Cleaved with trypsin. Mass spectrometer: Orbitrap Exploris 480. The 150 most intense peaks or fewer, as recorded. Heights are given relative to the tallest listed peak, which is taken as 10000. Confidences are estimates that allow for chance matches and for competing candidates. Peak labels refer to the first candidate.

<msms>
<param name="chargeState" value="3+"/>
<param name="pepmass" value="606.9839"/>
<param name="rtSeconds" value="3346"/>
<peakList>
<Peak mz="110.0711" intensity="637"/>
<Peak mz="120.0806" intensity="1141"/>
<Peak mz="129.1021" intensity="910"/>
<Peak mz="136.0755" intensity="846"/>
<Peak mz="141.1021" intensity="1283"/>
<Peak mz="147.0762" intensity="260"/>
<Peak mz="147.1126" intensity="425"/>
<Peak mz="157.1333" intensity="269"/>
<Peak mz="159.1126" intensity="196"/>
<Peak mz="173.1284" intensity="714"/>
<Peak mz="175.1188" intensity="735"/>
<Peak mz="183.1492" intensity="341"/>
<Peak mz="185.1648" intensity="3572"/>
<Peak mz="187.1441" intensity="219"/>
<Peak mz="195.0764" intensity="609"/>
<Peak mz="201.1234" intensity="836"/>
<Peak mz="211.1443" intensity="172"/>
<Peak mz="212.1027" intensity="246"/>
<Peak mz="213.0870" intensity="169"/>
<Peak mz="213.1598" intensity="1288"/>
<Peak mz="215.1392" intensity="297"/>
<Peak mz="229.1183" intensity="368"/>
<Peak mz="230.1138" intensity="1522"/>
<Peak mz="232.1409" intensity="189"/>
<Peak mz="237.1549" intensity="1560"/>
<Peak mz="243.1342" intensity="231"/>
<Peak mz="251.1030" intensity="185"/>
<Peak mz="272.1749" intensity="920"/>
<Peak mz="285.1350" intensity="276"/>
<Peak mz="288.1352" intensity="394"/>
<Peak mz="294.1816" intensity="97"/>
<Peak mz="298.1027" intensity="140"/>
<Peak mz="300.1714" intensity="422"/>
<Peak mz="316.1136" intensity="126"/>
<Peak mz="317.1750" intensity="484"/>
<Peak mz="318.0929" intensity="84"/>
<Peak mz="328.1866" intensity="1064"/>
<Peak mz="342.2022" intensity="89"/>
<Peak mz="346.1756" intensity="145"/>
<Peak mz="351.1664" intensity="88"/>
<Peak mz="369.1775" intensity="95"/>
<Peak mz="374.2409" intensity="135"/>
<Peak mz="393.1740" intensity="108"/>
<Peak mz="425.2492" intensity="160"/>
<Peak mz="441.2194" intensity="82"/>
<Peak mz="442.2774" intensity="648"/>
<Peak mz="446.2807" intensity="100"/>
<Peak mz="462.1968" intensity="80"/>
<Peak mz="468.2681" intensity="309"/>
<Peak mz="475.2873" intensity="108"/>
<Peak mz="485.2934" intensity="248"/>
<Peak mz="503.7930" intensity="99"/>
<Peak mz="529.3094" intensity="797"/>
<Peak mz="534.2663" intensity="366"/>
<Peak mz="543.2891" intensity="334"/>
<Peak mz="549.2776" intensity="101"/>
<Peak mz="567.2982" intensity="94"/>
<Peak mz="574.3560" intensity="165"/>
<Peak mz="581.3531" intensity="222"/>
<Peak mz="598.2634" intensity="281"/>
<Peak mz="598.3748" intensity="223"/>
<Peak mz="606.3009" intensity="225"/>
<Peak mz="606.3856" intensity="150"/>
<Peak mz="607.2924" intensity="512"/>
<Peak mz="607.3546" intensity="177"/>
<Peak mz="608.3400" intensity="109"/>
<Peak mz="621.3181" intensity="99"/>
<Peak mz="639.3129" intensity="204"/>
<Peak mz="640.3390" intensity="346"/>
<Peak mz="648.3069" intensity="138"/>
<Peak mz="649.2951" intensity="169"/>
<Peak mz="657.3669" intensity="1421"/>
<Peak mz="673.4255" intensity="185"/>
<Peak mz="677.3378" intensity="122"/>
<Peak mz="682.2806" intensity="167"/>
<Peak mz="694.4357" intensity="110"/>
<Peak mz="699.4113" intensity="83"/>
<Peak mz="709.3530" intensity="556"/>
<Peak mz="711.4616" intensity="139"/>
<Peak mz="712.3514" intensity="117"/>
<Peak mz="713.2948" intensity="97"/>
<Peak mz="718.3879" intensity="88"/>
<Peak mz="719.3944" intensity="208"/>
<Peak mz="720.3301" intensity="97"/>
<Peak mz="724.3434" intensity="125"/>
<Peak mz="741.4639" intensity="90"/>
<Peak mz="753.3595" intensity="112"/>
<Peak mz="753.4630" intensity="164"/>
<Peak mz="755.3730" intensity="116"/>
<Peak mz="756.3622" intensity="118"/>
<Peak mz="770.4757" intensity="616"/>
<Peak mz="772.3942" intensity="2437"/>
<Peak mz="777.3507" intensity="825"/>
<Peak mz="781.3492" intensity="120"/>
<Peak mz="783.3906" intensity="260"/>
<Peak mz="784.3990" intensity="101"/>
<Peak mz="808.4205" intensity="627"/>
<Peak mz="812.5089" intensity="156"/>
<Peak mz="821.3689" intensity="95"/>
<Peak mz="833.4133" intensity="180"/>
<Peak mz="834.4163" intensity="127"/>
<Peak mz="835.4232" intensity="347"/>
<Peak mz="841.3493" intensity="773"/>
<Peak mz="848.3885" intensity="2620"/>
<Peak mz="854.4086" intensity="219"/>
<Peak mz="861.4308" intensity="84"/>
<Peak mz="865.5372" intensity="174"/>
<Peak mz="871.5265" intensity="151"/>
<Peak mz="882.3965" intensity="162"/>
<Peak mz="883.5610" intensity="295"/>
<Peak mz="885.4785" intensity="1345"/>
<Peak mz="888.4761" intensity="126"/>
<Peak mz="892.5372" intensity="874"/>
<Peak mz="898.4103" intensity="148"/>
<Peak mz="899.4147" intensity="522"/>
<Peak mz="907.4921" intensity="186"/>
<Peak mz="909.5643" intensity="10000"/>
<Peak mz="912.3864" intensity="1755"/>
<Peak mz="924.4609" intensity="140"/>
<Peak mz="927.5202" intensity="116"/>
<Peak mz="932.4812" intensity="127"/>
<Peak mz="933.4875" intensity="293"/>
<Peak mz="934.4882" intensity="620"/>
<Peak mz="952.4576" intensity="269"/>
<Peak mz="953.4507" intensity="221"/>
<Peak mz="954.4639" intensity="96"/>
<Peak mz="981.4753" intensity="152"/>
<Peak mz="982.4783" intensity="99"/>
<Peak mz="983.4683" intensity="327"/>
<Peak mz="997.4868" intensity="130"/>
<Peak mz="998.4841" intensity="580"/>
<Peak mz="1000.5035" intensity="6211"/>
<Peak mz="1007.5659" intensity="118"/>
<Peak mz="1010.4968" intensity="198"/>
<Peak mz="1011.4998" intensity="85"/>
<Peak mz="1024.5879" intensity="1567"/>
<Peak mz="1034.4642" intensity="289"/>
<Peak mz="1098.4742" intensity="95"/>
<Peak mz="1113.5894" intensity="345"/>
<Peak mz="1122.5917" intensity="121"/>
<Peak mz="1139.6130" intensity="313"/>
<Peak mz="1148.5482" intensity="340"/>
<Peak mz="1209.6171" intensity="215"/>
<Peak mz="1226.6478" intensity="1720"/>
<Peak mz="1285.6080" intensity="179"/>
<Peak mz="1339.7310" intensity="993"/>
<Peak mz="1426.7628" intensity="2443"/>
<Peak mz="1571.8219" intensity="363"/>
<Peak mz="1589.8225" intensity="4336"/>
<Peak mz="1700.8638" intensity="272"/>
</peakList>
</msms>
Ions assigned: 175.12 (y1) | 272.17 (y2) | 485.29 (y4) | 598.37 (y5) | 711.46 (y6) | 812.51 (y7) | 909.56 (y8) | 1024.59 (y9) | 1139.61 (y10) | 1226.65 (y11) | 1339.73 (y12) | 1426.76 (y13) | 1589.82 (y14) | 230.11 (b2) | 393.17 (b3) | 468.27 (y4-NH3) | 581.35 (y5-NH3) | 694.44 (y6-NH3) | 892.54 (y8-NH3) | 446.28 (y8-H2O^2+) | 1007.57 (y9-NH3) | 503.79 (y9-H2O^2+) | 1122.59 (y10-NH3) | 1209.62 (y11-NH3) | 1571.82 (y14-H2O) | 1700.86 (y15-NH3) | 212.10 (b2-H2O) | 213.09 (b2-NH3) | 462.20 (b4-H2O) | 318.09 (internal SDD) | 136.08 (immonium Y)
Best candidate: TQYSLSDDPTLLGRPR 99%
Mods: none
Mass error: +1.5 ppm
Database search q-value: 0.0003
Precursor neutral mass: 1817.930 Da
Order not shown by the fragments: T1-Q2, G13-R14
Another precursor seems to contribute: VIDIDQSPIGR, charge 2, m/z 606.83; its peaks: 213.16 (b2) | 232.14 (y2) | 328.19 (b3) | 442.28 (y4) | 529.31 (y5) | 657.37 (y6) | 772.39 (y7) | 885.48 (y8) | 1000.50 (y9) | 1113.59 (y10)